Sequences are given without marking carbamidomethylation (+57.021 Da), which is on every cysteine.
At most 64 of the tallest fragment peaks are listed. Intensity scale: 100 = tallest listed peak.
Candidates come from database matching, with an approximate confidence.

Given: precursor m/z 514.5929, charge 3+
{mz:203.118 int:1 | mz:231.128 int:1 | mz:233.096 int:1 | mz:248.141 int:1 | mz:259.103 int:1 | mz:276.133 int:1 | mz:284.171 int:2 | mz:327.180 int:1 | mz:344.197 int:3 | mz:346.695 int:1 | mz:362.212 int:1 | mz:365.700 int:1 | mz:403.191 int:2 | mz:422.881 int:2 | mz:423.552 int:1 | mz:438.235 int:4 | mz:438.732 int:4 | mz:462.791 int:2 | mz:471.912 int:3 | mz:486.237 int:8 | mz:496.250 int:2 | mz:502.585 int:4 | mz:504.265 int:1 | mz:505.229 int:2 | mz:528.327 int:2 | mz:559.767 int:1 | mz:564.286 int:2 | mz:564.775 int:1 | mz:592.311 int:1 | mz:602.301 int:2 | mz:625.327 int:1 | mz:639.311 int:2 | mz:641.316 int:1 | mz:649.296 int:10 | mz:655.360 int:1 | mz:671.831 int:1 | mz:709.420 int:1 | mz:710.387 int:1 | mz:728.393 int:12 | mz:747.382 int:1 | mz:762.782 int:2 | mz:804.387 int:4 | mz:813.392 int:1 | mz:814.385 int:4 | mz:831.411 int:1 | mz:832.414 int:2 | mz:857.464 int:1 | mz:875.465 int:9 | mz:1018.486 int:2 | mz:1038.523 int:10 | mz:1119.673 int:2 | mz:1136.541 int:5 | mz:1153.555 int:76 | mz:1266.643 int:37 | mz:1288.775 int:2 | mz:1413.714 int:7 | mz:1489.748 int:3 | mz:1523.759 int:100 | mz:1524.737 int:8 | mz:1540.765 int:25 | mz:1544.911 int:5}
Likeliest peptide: QFLDYFK(+86.04)TEHK
Conf.: 0.90
Close rivals: none
Monoisotopic mass: 1540.7562 Da
Bonds covered: 7 of 10
Measured neutral mass: 1540.757 Da
Peak annotations:
| m/z | ion |
|---|---|
| 248.141 | a2 |
| 259.103 | b2-17 |
| 276.133 | b2 |
| 284.171 | y2 |
| 422.881 | y9^3 |
| 438.235 | y6^2 |
| 486.237 | b4-18 |
| 496.250 | y4-18 |
| 649.296 | b5-18 |
| 710.387 | y5-18 |
| 728.393 | y5 |
| 814.385 | b6 |
| 857.464 | y6-18 |
| 875.465 | y6 |
| 1038.523 | y7 |
| 1136.541 | y8-17 |
| 1153.555 | y8 |
| 1266.643 | y9 |
| 1413.714 | y10 |

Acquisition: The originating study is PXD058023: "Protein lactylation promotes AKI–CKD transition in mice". The sample analysed here came from Mus musculus. Sample conditions: material: kidney. The sample was digested using trypsin. Instrument = timsTOF Pro. Fragment m/z values are singly charged equivalents where a charge could be assigned, and as recorded otherwise.